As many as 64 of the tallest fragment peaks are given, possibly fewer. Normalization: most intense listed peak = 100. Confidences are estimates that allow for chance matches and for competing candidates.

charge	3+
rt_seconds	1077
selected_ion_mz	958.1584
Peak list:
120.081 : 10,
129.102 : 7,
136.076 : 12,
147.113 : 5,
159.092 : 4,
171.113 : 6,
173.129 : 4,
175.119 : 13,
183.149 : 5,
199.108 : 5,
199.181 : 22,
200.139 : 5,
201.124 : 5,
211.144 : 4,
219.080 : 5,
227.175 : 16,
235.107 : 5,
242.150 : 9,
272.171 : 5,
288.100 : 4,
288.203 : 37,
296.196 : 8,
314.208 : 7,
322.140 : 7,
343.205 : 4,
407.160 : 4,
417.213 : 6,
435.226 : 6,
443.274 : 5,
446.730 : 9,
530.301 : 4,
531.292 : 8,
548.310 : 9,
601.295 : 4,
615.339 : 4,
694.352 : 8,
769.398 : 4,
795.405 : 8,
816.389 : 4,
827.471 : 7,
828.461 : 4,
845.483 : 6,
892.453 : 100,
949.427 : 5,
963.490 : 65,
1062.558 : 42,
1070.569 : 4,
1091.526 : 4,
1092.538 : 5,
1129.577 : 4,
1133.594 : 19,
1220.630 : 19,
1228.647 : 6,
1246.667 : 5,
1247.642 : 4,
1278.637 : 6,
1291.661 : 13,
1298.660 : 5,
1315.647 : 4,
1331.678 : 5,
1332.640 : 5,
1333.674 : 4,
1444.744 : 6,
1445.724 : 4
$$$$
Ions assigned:
  175.119 y1 +R
  288.203 y2 +L
  531.292 y5 +AGD
  694.352 y6 +Y
  795.405 y7 +T
  892.453 y8 +P
  446.730 y8 2+
  963.490 y9 +A
  1062.558 y10 +V
  1133.594 y11 +A
  1220.630 y12 +S
  1291.661 y13 +A
  227.175 b2 +LI
  314.208 b3 +S
  548.310 b5 +FS
  845.483 b8 +PTV
  1246.667 b12
  296.196 b3-H2O
  530.301 b5-H2O
  827.471 b8-H2O
  1228.647 b12-H2O
  199.181 a2
  171.113 int. AV
  173.129 int. IS-CO
  199.108 int. PT
  201.124 int. IS
  219.080 int. M(+15.99)A
  235.107 int. SF
  242.150 int. AVA
  322.140 int. SFS
  407.160 int. STM(+15.99)A
  435.226 int. ISFS
  120.081 imm F
  136.076 imm Y
Candidate sequences: {"LISFSPTVNTSVSTM(+15.99)ASAVAPTYAGDLR": 0.90}
Intensity explained: 79%; Backbone bonds with an ion: 16 of 27; Measured neutral mass: 2871.453 Da

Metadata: Sample conditions: strain: H9c2. Digestion of the proteins employed trypsin. Fragmentation technique: HCD.